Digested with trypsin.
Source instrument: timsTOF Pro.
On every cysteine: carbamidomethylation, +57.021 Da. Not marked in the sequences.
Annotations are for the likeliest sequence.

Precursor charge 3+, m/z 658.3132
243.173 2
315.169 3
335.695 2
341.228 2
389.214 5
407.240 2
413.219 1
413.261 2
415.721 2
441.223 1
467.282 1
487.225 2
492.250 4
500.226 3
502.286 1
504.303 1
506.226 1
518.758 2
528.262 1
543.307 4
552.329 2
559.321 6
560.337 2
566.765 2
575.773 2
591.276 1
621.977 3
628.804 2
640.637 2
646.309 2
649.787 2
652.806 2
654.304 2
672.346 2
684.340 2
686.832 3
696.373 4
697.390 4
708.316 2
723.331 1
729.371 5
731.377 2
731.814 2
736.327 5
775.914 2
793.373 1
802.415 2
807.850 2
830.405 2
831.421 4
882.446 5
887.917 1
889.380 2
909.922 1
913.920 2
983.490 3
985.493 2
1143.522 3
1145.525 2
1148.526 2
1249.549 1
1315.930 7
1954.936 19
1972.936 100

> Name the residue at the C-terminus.
Lysine, i.e. K.

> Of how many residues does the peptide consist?
A total of 19 residues.

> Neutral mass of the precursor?
A neutral mass of 1971.918 Da follows from (m/z − 1.00728) × 3.

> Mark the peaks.
1972.94 is p; 559.32 is y6; 736.33 is b14 2+; 729.37 is b7; 389.21 is y4; 882.45 is y9; 543.31 is b5; 492.25 is y10 2+; 696.37 is y7; 315.17 is y3-NH3; 1143.52 is y11; 983.49 is y10; 672.35 is b6; 1148.53 is b11; 415.72 is b8 2+; 807.85 is y16-H2O 2+; 341.23 is b3; 913.92 is b18 2+; 413.22 is y8 2+

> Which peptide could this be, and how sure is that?
RAIAMEGTCTGEHGIGQGK
Posterior probability: 0.99

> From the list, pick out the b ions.
b3, b5, b6, b7, b8, b11, b14 and b18.

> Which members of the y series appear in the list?
y4, y6, y7, y8, y9, y10 and y11.

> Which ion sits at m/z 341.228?
At m/z 341.228 the ion is b3, which denotes the first 3 residues (RAI), charge 1+.